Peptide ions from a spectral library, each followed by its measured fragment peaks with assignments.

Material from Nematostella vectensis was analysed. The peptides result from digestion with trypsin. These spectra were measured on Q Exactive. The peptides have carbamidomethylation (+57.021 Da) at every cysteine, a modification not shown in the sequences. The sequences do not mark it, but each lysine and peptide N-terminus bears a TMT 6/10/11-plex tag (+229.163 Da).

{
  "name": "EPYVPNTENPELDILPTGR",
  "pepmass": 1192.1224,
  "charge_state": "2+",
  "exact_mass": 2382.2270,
  "x": [112.087, 115.087, 136.075, 140.047, 157.108, 158.135, 171.112, 175.118, 176.159, 181.096, 188.159, 199.107, 201.123, 204.086, 210.024, 212.103, 226.118, 229.118, 229.166, 230.170, 232.140, 233.128, 248.180, 261.123, 266.078, 273.155, 284.087, 289.161, 295.139, 307.105, 313.149, 316.160, 325.115, 329.237, 330.213, 331.217, 332.197, 340.186, 345.140, 358.209, 359.212, 360.191, 370.208, 376.275, 386.149, 390.200, 413.213, 424.182, 430.240, 442.193, 455.214, 456.265, 515.192, 526.299, 539.207, 543.325, 556.235, 562.353, 568.298, 591.333, 618.341, 619.327, 656.408, 690.400, 718.395, 754.410, 771.433, 782.332, 786.459, 832.367, 884.519, 929.492, 1010.441, 1013.512, 1086.577, 1110.614, 1123.527, 1159.583, 1170.602, 1207.626, 1224.657, 1236.616, 1273.630, 1353.698, 1454.746, 1568.786, 1621.813, 1648.828, 1665.841, 1727.827, 1764.921, 1765.915, 1841.903, 1928.973, 2007.992, 2025.027, 2026.026, 2226.115, 2227.112, 2366.218],
  "relInt": [2, 3, 4, 8, 2, 2, 2, 10, 13, 2, 5, 3, 1, 1, 2, 6, 4, 1, 1, 53, 4, 12, 2, 24, 2, 3, 2, 2, 2, 3, 4, 1, 2, 1, 1, 46, 1, 2, 1, 2, 100, 4, 3, 5, 2, 2, 10, 2, 27, 3, 5, 11, 2, 2, 3, 12, 5, 2, 2, 19, 2, 59, 40, 36, 55, 2, 6, 1, 1, 1, 7, 1, 4, 3, 1, 15, 1, 3, 2, 3, 9, 1, 5, 2, 3, 2, 2, 6, 43, 2, 2, 5, 2, 2, 1, 7, 25, 3, 10, 9],
  "label": ["immonium R-NH3", "", "immonium Y", "", "y1-H2O", "", "int. PT-CO", "y1", "", "int. PT-H2O", "", "int. PT", "int. LD-CO", "", "", "int. PN", "", "int. LD", "", "cleaved tag", "y2", "int. PY-CO", "", "int. PY", "", "", "", "", "int. PNT-H2O", "", "int. PNT", "y3-NH3", "", "", "", "a1", "", "int. PEL", "int. NTE", "", "b1", "int. PYV", "", "", "", "", "y4-NH3", "", "y4", "int. PNTE", "int. PELD", "b2", "", "y5-NH3", "", "y5", "int. PNTEN", "", "int. PELDI", "a3", "", "b3", "y6", "a4", "b4", "y7-NH3", "y7", "", "", "", "y8", "b6", "", "b7-NH3", "", "y10", "", "b8", "", "y11-NH3", "y11", "", "b9", "y12", "y13", "y14", "", "y15-NH3", "y15", "b13", "y16", "", "", "", "y18-NH3", "y18", "", "", "", ""]
}
Match confidence: 99%

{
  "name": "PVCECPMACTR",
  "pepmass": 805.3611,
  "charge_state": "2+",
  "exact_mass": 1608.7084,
  "x": [100.103, 112.087, 115.086, 116.070, 124.075, 133.042, 138.054, 140.046, 144.076, 152.070, 157.108, 158.092, 158.135, 168.065, 169.133, 170.093, 171.076, 175.118, 176.159, 188.159, 201.105, 216.133, 229.100, 229.165, 230.169, 232.074, 234.090, 241.128, 242.112, 259.139, 262.084, 276.165, 290.079, 300.136, 307.104, 327.222, 358.185, 366.698, 369.158, 389.129, 392.695, 398.295, 401.159, 419.169, 426.290, 429.192, 436.195, 438.199, 441.221, 450.109, 460.167, 486.726, 490.206, 495.311, 507.233, 558.325, 586.320, 638.272, 675.293, 687.367, 715.361, 718.303, 732.389, 735.324, 749.239, 784.386, 837.444, 847.396, 875.391, 878.329, 895.354, 972.443, 1017.392, 1024.396, 1075.488, 1093.414, 1103.484, 1146.526, 1167.400, 1174.521, 1184.426, 1243.543, 1283.495, 1289.537, 1306.558, 1334.548, 1343.547, 1360.576, 1361.569, 1362.541, 1363.520, 1380.546, 1391.557, 1407.571, 1434.559, 1451.583, 1452.580, 1518.699, 1565.687, 1591.697],
  "relInt": [1, 4, 3, 2, 2, 10, 1, 6, 2, 2, 1, 6, 3, 1, 1, 1, 2, 22, 10, 14, 2, 1, 3, 2, 75, 2, 2, 2, 2, 8, 2, 5, 2, 4, 2, 3, 4, 6, 1, 3, 3, 15, 2, 8, 17, 1, 4, 6, 3, 3, 3, 5, 3, 2, 4, 4, 10, 1, 2, 6, 18, 5, 1, 16, 1, 5, 1, 11, 29, 2, 22, 2, 1, 9, 5, 1, 13, 4, 1, 11, 22, 2, 9, 2, 2, 3, 1, 2, 5, 1, 1, 33, 1, 1, 17, 41, 100, 10, 3, 4],
  "label": ["", "immonium R-NH3", "", "", "", "immonium C(cam)", "", "", "", "", "y1-H2O", "y1-NH3", "", "", "", "", "", "y1", "", "", "", "", "", "", "cleaved tag", "", "", "", "", "y2-NH3", "", "y2", "", "int. PMA", "", "b1", "", "", "", "int. CPM", "", "a2", "", "y3-NH3", "b2", "", "y3", "", "", "int. CEC", "int. CPMA", "", "y4-NH3", "", "y4", "a3", "b3", "y5", "", "a4", "b4", "y6-NH3", "", "y6", "", "", "", "a5", "b5", "y7-NH3", "y7", "b6", "", "y8", "a7", "", "b7", "a8", "y9-NH3", "b8", "y9", "", "y10", "", "a9", "b9", "", "", "", "", "", "", "", "", "", "", "", "", "", ""]
}
Match confidence: 99%

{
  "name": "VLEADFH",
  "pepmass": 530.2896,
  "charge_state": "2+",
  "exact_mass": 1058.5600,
  "x": [102.055, 110.071, 120.081, 136.075, 156.076, 166.061, 175.119, 175.156, 188.160, 230.170, 243.133, 257.139, 268.108, 285.134, 301.243, 303.144, 329.238, 376.274, 414.328, 418.173, 442.322, 460.224, 489.210, 499.296, 521.281, 543.371, 571.364, 614.407, 642.402, 659.426, 685.443, 694.324, 756.421, 757.427, 792.332, 876.500, 904.498],
  "relInt": [2, 72, 23, 1, 100, 2, 3, 1, 1, 16, 1, 2, 1, 11, 9, 19, 18, 2, 1, 2, 11, 1, 1, 1, 2, 3, 18, 1, 9, 1, 4, 1, 1, 75, 1, 6, 4],
  "label": ["immonium E", "immonium H", "immonium F", "", "y1", "", "", "", "", "cleaved tag", "int. LE", "", "", "y2-H2O", "a1", "y2", "b1", "", "a2", "y3", "b2", "", "y4", "", "prec-H2O^2+", "a3", "b3", "a4", "b4", "", "", "", "", "b5", "", "a6", "b6"]
}
Match confidence: 99%

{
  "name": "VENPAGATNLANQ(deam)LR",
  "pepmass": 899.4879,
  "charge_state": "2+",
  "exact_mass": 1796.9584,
  "x": [101.072, 102.055, 110.071, 112.087, 116.071, 120.081, 133.043, 136.075, 138.055, 140.047, 147.113, 150.055, 155.081, 158.092, 164.047, 168.065, 175.119, 176.159, 182.057, 185.092, 188.159, 201.123, 212.102, 226.154, 229.166, 230.170, 244.093, 244.165, 248.181, 266.079, 271.176, 284.089, 288.202, 289.094, 301.243, 307.105, 325.115, 329.238, 355.195, 359.212, 369.210, 376.275, 399.221, 430.286, 434.741, 444.302, 458.281, 472.296, 476.258, 485.265, 504.334, 514.263, 544.329, 558.309, 558.644, 558.981, 572.323, 590.187, 598.827, 602.327, 669.378, 685.402, 707.289, 712.419, 715.408, 740.412, 755.888, 797.434, 798.486, 812.429, 817.447, 829.451, 835.437, 867.456, 877.477, 890.484, 890.971, 911.565, 930.498, 969.518, 1001.536, 1058.554, 1083.564, 1129.598, 1196.641, 1200.641, 1209.611, 1226.645, 1267.682, 1323.656, 1340.686, 1381.719, 1451.728, 1452.699, 1469.734, 1480.692, 1510.768, 1568.801, 1622.821, 1639.838],
  "relInt": [8, 5, 14, 7, 5, 6, 5, 16, 5, 52, 4, 5, 4, 9, 10, 16, 51, 20, 8, 6, 9, 4, 4, 3, 5, 100, 4, 13, 6, 6, 5, 5, 25, 8, 40, 16, 11, 46, 7, 9, 5, 25, 10, 12, 4, 4, 52, 11, 5, 5, 4, 5, 15, 14, 11, 3, 57, 3, 9, 8, 6, 6, 7, 4, 3, 14, 5, 9, 8, 4, 6, 5, 8, 13, 6, 13, 29, 7, 9, 6, 6, 21, 11, 9, 5, 4, 5, 64, 8, 5, 34, 4, 7, 4, 35, 5, 9, 9, 14, 39],
  "label": ["", "immonium E", "", "immonium R-NH3", "", "", "", "", "", "", "", "", "", "y1-NH3", "", "", "y1", "", "", "", "", "", "int. NP", "", "", "cleaved tag", "int. EN", "", "", "", "y2-NH3", "", "y2", "", "a1", "", "", "b1", "", "", "", "", "", "a2", "", "", "b2", "", "", "", "", "y4-NH3", "a3", "", "", "", "b3", "", "", "y5", "b4", "", "", "a5", "y6", "b5", "", "b6", "", "y7-NH3", "", "y7", "", "", "", "prec-H2O^2+", "prec-NH3^2+", "", "y8", "b8", "y9", "y10", "b9", "y11", "b10", "", "y12-NH3", "y12", "b11", "y13-NH3", "y13", "b12", "y14-H2O", "y14-NH3", "y14", "", "b13", "", "", ""]
}
Match confidence: 98%